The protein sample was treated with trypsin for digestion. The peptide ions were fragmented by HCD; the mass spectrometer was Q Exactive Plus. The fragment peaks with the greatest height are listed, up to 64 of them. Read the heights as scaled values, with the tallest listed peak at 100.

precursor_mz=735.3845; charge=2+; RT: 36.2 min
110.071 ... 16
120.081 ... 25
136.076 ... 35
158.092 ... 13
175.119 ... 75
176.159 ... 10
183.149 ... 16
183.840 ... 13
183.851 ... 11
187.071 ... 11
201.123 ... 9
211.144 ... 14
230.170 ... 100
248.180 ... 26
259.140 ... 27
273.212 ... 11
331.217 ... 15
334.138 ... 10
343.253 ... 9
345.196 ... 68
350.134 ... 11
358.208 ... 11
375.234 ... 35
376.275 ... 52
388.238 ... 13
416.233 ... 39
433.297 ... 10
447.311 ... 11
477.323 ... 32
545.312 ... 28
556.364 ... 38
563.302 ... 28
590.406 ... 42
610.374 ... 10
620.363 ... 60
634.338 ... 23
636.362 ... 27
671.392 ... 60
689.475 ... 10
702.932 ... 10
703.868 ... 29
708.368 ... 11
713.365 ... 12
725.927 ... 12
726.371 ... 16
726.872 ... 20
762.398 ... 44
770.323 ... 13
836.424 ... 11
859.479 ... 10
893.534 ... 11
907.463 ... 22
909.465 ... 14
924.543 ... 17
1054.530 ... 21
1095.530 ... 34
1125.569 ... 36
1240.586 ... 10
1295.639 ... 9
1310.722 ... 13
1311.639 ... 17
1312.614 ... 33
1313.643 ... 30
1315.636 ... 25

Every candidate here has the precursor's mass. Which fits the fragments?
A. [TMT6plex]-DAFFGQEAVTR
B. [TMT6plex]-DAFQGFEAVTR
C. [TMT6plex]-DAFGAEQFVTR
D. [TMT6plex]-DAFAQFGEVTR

Choice D ([TMT6plex]-DAFAQFGEVTR). The matched b and y ions number 10 for A, 10 for B, 10 for C and 15 for D.

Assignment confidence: very high
Fragment ions: y1+ at 175.12 | y3+ at 375.23 | y6+ at 708.37 | y7+ at 836.42 | y8+ at 907.46 | y9+ at 1054.53 | y10+ at 1125.57 | b1+ at 345.20 | b2+ at 416.23 | b3+ at 563.30 | b4+ at 634.34 | b5+ at 762.40 | b6+ at 909.47 | b8+ at 1095.53 | b10+ at 1295.64 | y1-NH3+ at 158.09 | y2-NH3+ at 259.14 | y3-NH3+ at 358.21 | a2+ at 388.24 | p-H2O++ at 726.37 | p-NH3++ at 726.87 | internal-FGE at 334.14 | Imm-F at 120.08 | intact tag at 230.17